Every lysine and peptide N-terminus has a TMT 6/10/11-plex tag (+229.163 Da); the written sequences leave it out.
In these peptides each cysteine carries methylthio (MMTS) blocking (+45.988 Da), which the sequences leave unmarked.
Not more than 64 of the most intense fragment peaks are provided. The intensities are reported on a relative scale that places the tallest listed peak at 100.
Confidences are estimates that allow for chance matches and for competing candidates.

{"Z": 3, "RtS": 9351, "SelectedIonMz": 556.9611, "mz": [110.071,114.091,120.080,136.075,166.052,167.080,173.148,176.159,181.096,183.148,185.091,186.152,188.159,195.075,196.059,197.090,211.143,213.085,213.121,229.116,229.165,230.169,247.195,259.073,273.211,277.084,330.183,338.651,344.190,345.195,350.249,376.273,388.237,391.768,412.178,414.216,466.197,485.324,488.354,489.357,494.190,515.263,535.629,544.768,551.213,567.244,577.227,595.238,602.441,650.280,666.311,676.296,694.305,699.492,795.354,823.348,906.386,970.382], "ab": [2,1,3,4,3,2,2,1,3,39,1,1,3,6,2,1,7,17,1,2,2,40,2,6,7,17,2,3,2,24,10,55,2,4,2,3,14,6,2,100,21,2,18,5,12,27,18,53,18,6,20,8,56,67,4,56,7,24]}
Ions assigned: 376.273: y1, 489.357: y2, 602.441: y3, 699.492: y4, 350.249: y4^2, 345.195: b1, 494.190: b2, 595.238: b3, 694.305: b4, 823.348: b5, 970.382: b6, 577.227: b3-H2O, 676.296: b4-H2O, 906.386: b6-CH4SO, 466.197: a2, 567.244: a3, 666.311: a4, 795.354: a5, 535.629: parent-CH4SO^3, 183.148: int(PI-CO), 211.143: int(PI), 229.116: int(VE), 259.073: int(EM[+15.9949]-H2O), 277.084: int(EM[+15.9949]), 230.169: whole tag
Call: DCTVEM[+15.9949]PILK
Confidence: high
Competing matches: none in contention
Mods: oxidation on M6 | Explained intensity: 86% | Bonds covered: 9 of 9 | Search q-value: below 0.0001 | Residues whose order the peaks leave open: none

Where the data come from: Species in the dataset: Mus musculus and Rattus norvegicus. The peptides come from proteins digested with trypsin. Tandem mass spectra were obtained on Q Exactive HF.